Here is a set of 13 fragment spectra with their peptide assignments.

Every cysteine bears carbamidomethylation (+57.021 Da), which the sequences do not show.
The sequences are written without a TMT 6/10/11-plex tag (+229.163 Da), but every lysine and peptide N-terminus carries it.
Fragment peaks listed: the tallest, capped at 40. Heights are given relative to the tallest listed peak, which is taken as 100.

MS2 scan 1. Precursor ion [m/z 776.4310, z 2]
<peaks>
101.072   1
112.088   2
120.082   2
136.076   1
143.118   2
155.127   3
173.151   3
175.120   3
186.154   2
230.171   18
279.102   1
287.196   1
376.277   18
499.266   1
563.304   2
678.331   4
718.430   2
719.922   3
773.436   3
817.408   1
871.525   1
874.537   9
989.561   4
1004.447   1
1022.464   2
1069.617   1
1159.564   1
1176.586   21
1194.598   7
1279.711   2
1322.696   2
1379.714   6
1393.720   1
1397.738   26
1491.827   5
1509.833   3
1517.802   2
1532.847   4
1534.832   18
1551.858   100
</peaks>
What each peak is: 376.277 y1 +K, 718.430 y4 +IND, 874.537 y5 +R, 989.561 y6 +D, 287.196 b1 +G, 563.304 b3 +FE, 678.331 b4 +D, 1176.586 b8, 817.408 b5-NH3, 1159.564 b8-NH3, 1551.858 prec, 499.266 int. DRIN, 112.088 Imm-R-NH3, 120.082 Imm-F, 230.171 tag ion
Peptide: GFEDRINDK [very high, 99%]
Formula: C62[13C]8H112N16[15N]2O21
Precursor mass error: +1.0 ppm
Precursor neutral mass: 1550.847 Da

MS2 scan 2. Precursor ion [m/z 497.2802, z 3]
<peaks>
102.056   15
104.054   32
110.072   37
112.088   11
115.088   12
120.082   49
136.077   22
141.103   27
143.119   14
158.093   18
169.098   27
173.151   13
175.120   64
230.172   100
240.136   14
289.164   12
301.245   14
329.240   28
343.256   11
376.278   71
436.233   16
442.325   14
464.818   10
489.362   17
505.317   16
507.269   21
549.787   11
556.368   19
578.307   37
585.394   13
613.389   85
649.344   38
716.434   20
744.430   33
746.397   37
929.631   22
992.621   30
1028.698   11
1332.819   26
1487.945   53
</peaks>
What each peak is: 175.120 y1 +R, 289.164 y3 +GG, 436.233 y4 +F, 507.269 y5 +A, 578.307 y6 +A, 649.344 y7 +A, 746.397 y8 +P, 329.240 b1 +V, 442.325 b2 +I, 556.368 b4 +GG, 613.389 b5 +G, 744.430 b6 +M, 158.093 y1-NH3, 301.245 a1, 585.394 a5, 716.434 a6, 141.103 int. PA-CO, 169.098 int. PA, 240.136 int. PAA, 104.054 Imm-M, 112.088 Imm-R-NH3, 120.082 Imm-F, 230.172 tag ion
Peptide: VIGGGMPAAAFGGR [high, 90%]
Formula: C63[13C]4H109N18[15N]O17S
Precursor mass error: +7.6 ppm
Precursor neutral mass: 1488.819 Da

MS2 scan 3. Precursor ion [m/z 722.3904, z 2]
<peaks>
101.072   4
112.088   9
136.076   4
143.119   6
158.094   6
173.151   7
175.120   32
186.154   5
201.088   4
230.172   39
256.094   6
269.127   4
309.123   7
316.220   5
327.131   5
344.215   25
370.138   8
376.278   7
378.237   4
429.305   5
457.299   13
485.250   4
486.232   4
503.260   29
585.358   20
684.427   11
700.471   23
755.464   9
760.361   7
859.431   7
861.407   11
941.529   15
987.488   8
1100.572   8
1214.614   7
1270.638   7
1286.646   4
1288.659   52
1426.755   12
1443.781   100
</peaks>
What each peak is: 175.120 y1 +R, 503.260 y4 +QAE, 760.361 y7 +AAD, 859.431 y8 +V, 987.488 y9 +Q, 1100.572 y10 +I, 344.215 b1 +N, 457.299 b2 +I, 585.358 b3 +Q, 684.427 b4 +V, 755.464 b5 +A, 941.529 b7 +AD, 158.094 y1-NH3, 485.250 y4-H2O, 486.232 y4-NH3, 316.220 a1, 429.305 a2, 1443.781 prec, 101.072 Imm-Q, 112.088 Imm-R-NH3, 230.172 tag ion
Peptide: NIQVAADQAER [very high, 99%]
Formula: C57[13C]4H103N18[15N]O21
Precursor mass error: -1.2 ppm
Precursor neutral mass: 1442.766 Da

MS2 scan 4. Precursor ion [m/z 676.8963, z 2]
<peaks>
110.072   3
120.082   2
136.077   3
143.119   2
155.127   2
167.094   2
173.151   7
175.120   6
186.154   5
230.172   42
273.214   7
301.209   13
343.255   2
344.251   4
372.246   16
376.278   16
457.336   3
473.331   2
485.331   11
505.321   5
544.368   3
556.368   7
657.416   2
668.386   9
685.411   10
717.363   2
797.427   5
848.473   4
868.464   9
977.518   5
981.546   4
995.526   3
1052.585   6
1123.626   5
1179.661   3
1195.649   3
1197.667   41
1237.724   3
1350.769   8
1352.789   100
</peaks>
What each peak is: 376.278 y1 +K, 505.321 y2 +E, 668.386 y3 +Y, 797.427 y4 +E, 868.464 y5 +A, 981.546 y6 +L, 1052.585 y7 +A, 301.209 b1 +A, 372.246 b2 +A, 485.331 b3 +L, 556.368 b4 +A, 685.411 b5 +E, 848.473 b6 +Y, 977.518 b7 +E, 273.214 a1, 344.251 a2, 457.336 a3, 657.416 a5, 1352.789 prec, 136.077 Imm-Y, 230.172 tag ion
Peptide: AALAEYEK [very high, 99%]
Formula: C56[13C]8H103N11[15N]2O18
Precursor mass error: +2.0 ppm
Precursor neutral mass: 1351.778 Da

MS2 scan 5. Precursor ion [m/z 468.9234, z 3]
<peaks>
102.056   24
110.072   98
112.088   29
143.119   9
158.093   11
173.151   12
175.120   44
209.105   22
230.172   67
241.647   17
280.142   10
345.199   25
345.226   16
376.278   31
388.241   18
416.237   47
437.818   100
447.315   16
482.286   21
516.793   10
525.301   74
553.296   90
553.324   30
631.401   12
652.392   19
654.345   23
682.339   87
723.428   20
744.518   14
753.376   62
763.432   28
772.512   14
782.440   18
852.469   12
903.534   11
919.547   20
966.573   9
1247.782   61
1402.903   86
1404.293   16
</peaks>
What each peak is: 175.120 y1 +R, 345.226 y3 +AV, 482.286 y4 +H, 241.647 y4++, 553.324 y5 +A, 652.392 y6 +V, 723.428 y7 +A, 852.469 y8 +E, 345.199 b1 +D, 416.237 b2 +A, 553.296 b3 +H, 682.339 b4 +E, 753.376 b5 +A, 158.093 y1-NH3, 388.241 a2, 525.301 a3, 654.345 a4, 209.105 int. AH, 280.142 int. AHA, 102.056 Imm-E, 110.072 Imm-H, 112.088 Imm-R-NH3, 230.172 tag ion
Peptide: DAHEAVAHAVR [very high, 99%]
Formula: C57[13C]4H98N19[15N]O18
Precursor mass error: +0.8 ppm
Precursor neutral mass: 1403.748 Da

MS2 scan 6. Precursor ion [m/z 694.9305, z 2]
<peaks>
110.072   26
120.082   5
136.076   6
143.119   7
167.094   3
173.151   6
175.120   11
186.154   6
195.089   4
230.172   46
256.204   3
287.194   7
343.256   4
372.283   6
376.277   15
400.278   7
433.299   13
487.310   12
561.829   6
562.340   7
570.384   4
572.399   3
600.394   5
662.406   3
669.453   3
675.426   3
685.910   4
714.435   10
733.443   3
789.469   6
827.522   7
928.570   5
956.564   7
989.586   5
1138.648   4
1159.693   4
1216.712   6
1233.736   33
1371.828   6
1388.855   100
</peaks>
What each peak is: 376.277 y1 +K, 433.299 y2 +G, 562.340 y3 +E, 675.426 y4 +L, 789.469 y5 +N, 989.586 y7 +SI, 287.194 b1 +G, 400.278 b2 +L, 487.310 b3 +S, 600.394 b4 +I, 714.435 b5 +N, 827.522 b6 +L, 956.564 b7 +E, 372.283 a2, 572.399 a4, 928.570 a7, 1388.855 prec, 230.172 tag ion
Peptide: GLSINLEGK [very high, 99%]
Formula: C56[13C]8H111N13[15N]2O18
Precursor mass error: +1.7 ppm
Precursor neutral mass: 1387.846 Da

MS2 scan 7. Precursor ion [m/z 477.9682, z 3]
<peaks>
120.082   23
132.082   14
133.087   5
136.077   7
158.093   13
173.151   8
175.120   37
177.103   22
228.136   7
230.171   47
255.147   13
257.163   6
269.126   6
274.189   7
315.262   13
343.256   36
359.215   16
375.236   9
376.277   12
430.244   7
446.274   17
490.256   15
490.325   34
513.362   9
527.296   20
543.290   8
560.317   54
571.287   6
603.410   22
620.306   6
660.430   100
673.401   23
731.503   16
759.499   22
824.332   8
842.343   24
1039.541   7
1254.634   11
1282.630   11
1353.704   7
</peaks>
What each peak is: 175.120 y1 +R, 274.189 y2 +V, 375.236 y3 +T, 446.274 y4 +A, 560.317 y5 +N, 673.401 y6 +I, 343.256 b1 +L, 490.325 b2 +F, 603.410 b3 +L, 660.430 b4 +G, 759.499 b5 +V, 158.093 y1-NH3, 257.163 y2-NH3, 543.290 y5-NH3, 315.262 a1, 731.503 a5, 228.136 int. IN, 120.082 Imm-F, 230.171 tag ion
Peptide: LFLGVINATVR [very high, 99%]
Formula: C64[13C]4H115N16[15N]O16
Precursor mass error: +1.1 ppm
Precursor neutral mass: 1430.883 Da

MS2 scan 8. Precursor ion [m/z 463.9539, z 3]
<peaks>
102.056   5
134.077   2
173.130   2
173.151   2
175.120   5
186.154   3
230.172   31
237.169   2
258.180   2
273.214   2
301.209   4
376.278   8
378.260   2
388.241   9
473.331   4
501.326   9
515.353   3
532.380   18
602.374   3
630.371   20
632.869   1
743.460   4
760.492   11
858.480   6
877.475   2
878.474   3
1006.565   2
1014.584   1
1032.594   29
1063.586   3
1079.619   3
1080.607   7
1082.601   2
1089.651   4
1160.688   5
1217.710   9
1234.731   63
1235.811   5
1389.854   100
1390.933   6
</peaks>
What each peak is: 376.278 y1 +K, 532.380 y2 +R, 760.492 y4 +LD, 1089.651 y7 +SIE, 301.209 b1 +A, 388.241 b2 +S, 501.326 b3 +I, 630.371 b4 +E, 743.460 b5 +L, 858.480 b6 +D, 1014.584 b7 +R, 515.353 y2-NH3, 258.180 y2-NH3++, 273.214 a1, 473.331 a3, 602.374 a4, 1389.854 prec, 102.056 Imm-E, 230.172 tag ion
Peptide: ASIELDRK [very high, 99%]
Formula: C55[13C]8H110N14[15N]2O18
Precursor mass error: +0.4 ppm
Precursor neutral mass: 1388.840 Da

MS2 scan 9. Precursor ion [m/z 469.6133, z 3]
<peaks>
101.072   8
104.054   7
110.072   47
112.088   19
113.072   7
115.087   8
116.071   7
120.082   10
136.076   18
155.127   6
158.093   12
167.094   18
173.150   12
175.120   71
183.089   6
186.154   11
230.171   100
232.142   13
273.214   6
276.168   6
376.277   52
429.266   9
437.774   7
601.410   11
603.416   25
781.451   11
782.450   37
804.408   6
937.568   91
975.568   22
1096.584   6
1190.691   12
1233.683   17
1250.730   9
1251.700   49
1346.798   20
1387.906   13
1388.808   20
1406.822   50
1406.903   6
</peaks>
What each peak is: 175.120 y1 +R, 975.568 b4, 158.093 y1-NH3, 1406.822 prec, 112.088 Imm-R-NH3, 230.171 tag ion
Peptide: SKWDTRR [high, 90%]
Formula: C56[13C]8H105N17[15N]2O16
Precursor mass error: -1.1 ppm
Precursor neutral mass: 1405.818 Da

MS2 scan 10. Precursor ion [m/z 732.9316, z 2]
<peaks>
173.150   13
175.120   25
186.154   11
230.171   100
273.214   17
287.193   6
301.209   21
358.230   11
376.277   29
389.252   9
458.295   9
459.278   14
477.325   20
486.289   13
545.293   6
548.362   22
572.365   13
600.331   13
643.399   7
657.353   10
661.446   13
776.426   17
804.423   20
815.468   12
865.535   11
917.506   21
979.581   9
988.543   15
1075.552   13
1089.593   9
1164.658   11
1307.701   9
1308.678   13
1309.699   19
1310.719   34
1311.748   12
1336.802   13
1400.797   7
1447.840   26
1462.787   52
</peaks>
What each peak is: 376.277 y1 +K, 477.325 y2 +T, 548.362 y3 +A, 661.446 y4 +L, 865.535 y6 +GF, 979.581 y7 +N, 1164.658 y9 +GQ, 301.209 b1 +A, 358.230 b2 +G, 486.289 b3 +Q, 600.331 b4 +N, 657.353 b5 +G, 804.423 b6 +F, 917.506 b7 +L, 988.543 b8 +A, 1089.593 b9 +T, 273.214 a1, 458.295 a3, 776.426 a6, 230.171 tag ion
Peptide: AGQNGFLATK [very high, 99%]
Formula: C60[13C]8H111N15[15N]2O18
Precursor mass error: -1.1 ppm
Precursor neutral mass: 1463.849 Da

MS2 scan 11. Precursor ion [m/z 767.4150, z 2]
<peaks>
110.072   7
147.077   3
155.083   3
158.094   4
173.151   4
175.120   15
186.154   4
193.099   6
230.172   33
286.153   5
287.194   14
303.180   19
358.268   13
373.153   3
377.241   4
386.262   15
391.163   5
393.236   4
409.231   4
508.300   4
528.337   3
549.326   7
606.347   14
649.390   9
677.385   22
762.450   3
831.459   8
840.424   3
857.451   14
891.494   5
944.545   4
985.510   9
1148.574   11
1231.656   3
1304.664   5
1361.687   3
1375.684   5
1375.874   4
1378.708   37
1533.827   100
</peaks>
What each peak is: 175.120 y1 +R, 303.180 y2 +Q, 857.451 y8, 985.510 y10 +GA, 1148.574 y11 +Y, 287.194 b1 +G, 386.262 b2 +V, 549.326 b3 +Y, 606.347 b4 +G, 677.385 b5 +A, 831.459 b7 +PG, 944.545 b8 +I, 1231.656 b11 +SAE, 158.094 y1-NH3, 286.153 y2-NH3, 840.424 y8-NH3, 358.268 a2, 649.390 a5, 1533.827 prec, 155.083 int. PG, 230.172 tag ion
Peptide: GVYGAPGISAEQR [very high, 99%]
Formula: C64[13C]4H109N18[15N]O21
Precursor mass error: +0.3 ppm
Precursor neutral mass: 1532.815 Da

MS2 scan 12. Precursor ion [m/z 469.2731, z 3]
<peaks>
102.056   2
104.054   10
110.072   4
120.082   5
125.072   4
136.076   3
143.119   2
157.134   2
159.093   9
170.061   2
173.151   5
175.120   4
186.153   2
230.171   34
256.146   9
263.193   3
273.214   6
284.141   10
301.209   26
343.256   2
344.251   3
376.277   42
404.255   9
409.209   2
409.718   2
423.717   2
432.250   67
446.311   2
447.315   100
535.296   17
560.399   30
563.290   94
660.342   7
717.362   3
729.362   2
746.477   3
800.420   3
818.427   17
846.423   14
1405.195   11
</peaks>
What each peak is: 376.277 y1 +K, 447.315 y2 +A, 560.399 y3 +I, 746.477 y4 +W, 301.209 b1 +A, 432.250 b2 +M, 563.290 b3 +M, 660.342 b4 +P, 846.423 b5 +W, 273.214 a1, 404.255 a2, 535.296 a3, 818.427 a5, 256.146 int. PW-CO, 284.141 int. PW, 104.054 Imm-M, 159.093 Imm-W, 230.171 tag ion
Peptide: AMMPWIAK [very high, 99%]
Formula: C60[13C]8H110N12[15N]2O13S2
Precursor mass error: -3.7 ppm
Precursor neutral mass: 1404.797 Da

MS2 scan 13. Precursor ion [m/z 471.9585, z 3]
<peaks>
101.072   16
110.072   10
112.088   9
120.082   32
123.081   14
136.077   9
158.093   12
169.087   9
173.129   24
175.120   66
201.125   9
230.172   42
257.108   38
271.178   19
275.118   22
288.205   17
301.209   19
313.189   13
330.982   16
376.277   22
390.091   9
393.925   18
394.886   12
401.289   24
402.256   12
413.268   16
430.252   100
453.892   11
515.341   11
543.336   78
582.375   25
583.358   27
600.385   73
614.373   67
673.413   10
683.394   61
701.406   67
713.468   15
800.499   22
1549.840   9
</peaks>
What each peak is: 175.120 y1 +R, 288.205 y2 +L, 401.289 y3 +L, 600.385 y5 +QA, 713.468 y6 +L, 800.499 y7 +S, 301.209 b1 +A, 430.252 b2 +E, 543.336 b3 +L, 614.373 b4 +A, 701.406 b5 +S, 158.093 y1-NH3, 271.178 y2-NH3, 583.358 y5-NH3, 683.394 b5-H2O, 402.256 a2, 515.341 a3, 673.413 a5, 173.129 int. SL-CO, 201.125 int. SL, 313.189 int. LQA, 101.072 Imm-Q, 112.088 Imm-R-NH3, 230.172 tag ion
Peptide: AELASLQALLR [very high, 99%]
Formula: C60[13C]4H113N16[15N]O18
Precursor mass error: -1.2 ppm
Precursor neutral mass: 1412.854 Da

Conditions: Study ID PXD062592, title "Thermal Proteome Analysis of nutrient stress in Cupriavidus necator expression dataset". The sample under study is from Cupriavidus necator H16. The digest was prepared with trypsin. Measurements were performed with Q Exactive as the instrument. Multiply charged fragments may be listed at their singly charged m/z, since the data were charge-deconvoluted.